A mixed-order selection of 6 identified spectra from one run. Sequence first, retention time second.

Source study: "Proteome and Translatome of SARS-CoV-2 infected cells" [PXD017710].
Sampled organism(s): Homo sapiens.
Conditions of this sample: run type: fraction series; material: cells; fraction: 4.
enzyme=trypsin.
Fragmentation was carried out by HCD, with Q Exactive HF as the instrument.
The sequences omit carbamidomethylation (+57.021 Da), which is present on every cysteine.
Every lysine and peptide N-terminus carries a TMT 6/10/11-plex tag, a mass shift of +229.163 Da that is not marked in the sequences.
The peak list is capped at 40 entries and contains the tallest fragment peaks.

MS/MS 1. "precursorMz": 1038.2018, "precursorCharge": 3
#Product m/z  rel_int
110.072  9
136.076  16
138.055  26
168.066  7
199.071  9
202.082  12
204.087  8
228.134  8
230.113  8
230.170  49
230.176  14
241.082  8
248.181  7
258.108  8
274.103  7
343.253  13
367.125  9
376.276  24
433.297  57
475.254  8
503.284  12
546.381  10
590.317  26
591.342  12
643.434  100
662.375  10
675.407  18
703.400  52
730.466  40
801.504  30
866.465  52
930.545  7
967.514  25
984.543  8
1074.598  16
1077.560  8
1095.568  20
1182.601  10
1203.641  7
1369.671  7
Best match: ICSIYTQSGENSLVQEGSEASPIGK - 99%
Labelled peaks: y4 at 643.434; y2 at 433.297; b5 at 866.465; b4 at 703.400; tag ion at 230.170; y5 at 730.466; y6 at 801.504; b3 at 590.317; b6 at 967.514; y1 at 376.276; b7 at 1095.568; a4 at 675.407; imm(Y) at 136.076; y9 at 1074.598; b1 at 343.253; internal NS at 202.082; b2 at 503.284; y3 at 546.381; b8 at 1182.601; internal VQ at 228.134; internal QE at 258.108; b7-H2O at 1077.560; internal TQ at 230.113; y10 at 1203.641; internal SGE at 274.103; y7 at 930.545
Retention time: 100.4 min

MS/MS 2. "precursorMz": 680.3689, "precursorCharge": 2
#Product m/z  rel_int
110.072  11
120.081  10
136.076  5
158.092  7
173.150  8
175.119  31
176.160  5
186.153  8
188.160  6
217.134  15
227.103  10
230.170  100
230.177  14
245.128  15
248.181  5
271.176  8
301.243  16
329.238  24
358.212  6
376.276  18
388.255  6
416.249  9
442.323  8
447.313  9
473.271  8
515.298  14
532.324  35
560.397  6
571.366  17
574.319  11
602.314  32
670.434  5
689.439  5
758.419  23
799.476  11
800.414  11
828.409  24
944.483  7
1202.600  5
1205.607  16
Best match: WGEPEPFLR - 99%
Labelled peaks: tag ion at 230.170; y4 at 532.324; b3 at 602.314; y1 at 175.119; b5 at 828.409; y6 at 758.419; y4-NH3 at 515.298; a3 at 574.319; a5 at 800.414; imm(F) at 120.081; b1 at 416.249; y2-NH3 at 271.176; b2 at 473.271; y8 at 944.483; y1-NH3 at 158.092; internal PFL at 358.212; a1 at 388.255
Retention time: 86.6 min

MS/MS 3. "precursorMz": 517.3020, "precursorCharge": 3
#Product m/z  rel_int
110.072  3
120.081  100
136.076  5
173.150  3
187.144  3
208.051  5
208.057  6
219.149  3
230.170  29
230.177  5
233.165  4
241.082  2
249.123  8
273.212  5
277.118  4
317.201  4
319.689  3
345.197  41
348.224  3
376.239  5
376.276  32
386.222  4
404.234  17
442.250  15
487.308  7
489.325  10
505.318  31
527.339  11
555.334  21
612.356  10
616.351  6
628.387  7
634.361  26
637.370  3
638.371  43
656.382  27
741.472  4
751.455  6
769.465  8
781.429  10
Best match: DPLTLFEEK - 99%
Labelled peaks: imm(F) at 120.081; b4-H2O at 638.371; b1 at 345.197; y1 at 376.276; y2 at 505.318; tag ion at 230.170; b4 at 656.382; y3 at 634.361; b3 at 555.334; b2 at 442.250; a3 at 527.339; y4 at 781.429; b5 at 769.465; internal FE-CO at 249.123; y2-H2O at 487.308; a4 at 628.387; b5-H2O at 751.455; y3-H2O at 616.351; a1 at 317.201; a5 at 741.472; internal FE at 277.118
Retention time: 115.4 min

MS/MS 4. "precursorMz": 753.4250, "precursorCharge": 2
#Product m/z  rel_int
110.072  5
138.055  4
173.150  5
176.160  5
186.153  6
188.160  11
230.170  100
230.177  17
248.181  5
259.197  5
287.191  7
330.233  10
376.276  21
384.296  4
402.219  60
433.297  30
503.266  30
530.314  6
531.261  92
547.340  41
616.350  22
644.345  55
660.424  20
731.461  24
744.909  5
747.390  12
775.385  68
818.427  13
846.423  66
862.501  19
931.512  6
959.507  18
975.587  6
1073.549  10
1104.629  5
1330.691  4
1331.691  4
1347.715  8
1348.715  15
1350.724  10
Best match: GDEIMAINGK - 99%
Labelled peaks: tag ion at 230.170; b3 at 531.261; b5 at 775.385; b6 at 846.423; b2 at 402.219; b4 at 644.345; y3 at 547.340; a3 at 503.266; y2 at 433.297; y5 at 731.461; a4 at 616.350; y1 at 376.276; y4 at 660.424; y6 at 862.501; b7 at 959.507; a6 at 818.427; a5 at 747.390; b8 at 1073.549; b1 at 287.191; a7 at 931.512; y3-NH3 at 530.314; y7 at 975.587; a1 at 259.197; y8 at 1104.629; p-NH3^2+ at 744.909
Retention time: 64.7 min

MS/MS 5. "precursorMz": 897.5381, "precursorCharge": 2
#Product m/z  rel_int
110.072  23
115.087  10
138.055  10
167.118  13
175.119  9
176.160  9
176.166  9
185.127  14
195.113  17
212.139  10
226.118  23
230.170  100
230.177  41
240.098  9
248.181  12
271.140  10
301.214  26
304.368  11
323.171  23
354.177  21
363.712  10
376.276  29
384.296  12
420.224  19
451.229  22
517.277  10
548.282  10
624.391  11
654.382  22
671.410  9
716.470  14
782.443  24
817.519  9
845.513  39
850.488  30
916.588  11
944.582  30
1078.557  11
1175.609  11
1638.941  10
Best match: KEEVPEFTK - 98%
Labelled peaks: tag ion at 230.170; b3 at 845.513; b4 at 944.582; y5 at 850.488; y1 at 376.276; b2 at 716.470; a4 at 916.588; y3 at 624.391; a3 at 817.519
Retention time: 58.0 min

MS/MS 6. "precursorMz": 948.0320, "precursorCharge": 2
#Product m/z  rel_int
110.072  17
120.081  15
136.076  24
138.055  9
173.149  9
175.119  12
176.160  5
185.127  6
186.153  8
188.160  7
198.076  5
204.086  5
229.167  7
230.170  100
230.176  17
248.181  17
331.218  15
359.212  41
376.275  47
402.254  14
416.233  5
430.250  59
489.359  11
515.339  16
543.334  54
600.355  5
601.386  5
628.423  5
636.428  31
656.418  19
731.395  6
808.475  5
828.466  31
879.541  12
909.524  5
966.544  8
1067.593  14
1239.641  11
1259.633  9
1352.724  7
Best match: EALLGDTGTGDFLK - 99%
Labelled peaks: tag ion at 230.170; b2 at 430.250; b3 at 543.334; y1 at 376.275; b1 at 359.212; b6 at 828.466; y3 at 636.428; b4 at 656.418; a3 at 515.339; imm(F) at 120.081; a1 at 331.218; y8 at 1067.593; a2 at 402.254; y2 at 489.359; y10 at 1239.641; b11 at 1259.633; y7 at 966.544; y11 at 1352.724; internal AL at 185.127; y5 at 808.475; a4 at 628.423; y6 at 909.524
Retention time: 103.6 min